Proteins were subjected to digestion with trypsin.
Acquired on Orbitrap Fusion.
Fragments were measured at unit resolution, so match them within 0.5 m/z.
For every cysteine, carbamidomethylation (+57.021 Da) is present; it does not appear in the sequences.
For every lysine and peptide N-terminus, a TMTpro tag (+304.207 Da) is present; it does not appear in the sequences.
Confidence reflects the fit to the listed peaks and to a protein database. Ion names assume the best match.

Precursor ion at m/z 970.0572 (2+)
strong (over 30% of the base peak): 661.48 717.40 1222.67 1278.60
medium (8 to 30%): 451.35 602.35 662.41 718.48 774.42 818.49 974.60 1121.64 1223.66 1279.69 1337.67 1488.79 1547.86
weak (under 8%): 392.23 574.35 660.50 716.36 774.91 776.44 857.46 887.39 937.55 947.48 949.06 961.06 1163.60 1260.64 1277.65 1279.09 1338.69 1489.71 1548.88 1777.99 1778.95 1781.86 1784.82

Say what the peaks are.
451.35 y1
661.48 y3
776.44 y4
974.60 y6
1121.64 y7
1222.67 y8
1337.67 y9
1547.86 y11
774.42 y11^2
392.23 b1
602.35 b3
717.40 b4
818.49 b5
1163.60 b8
1278.60 b9
1488.79 b11
660.50 y9-H2O^2
947.48 b6-H2O
1260.64 b9-H2O
574.35 a3
937.55 a6
961.06 p-H2O^2
662.41 y3 iso1
718.48 b4 iso1
1223.66 y8 iso1
1338.69 y9 iso1
1489.71 b11 iso1
1548.88 y11 iso1

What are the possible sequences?
1) SPIDTFPTDPIK, 99%

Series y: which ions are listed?
y1, y3, y4, y6, y7, y8, y9 and y11.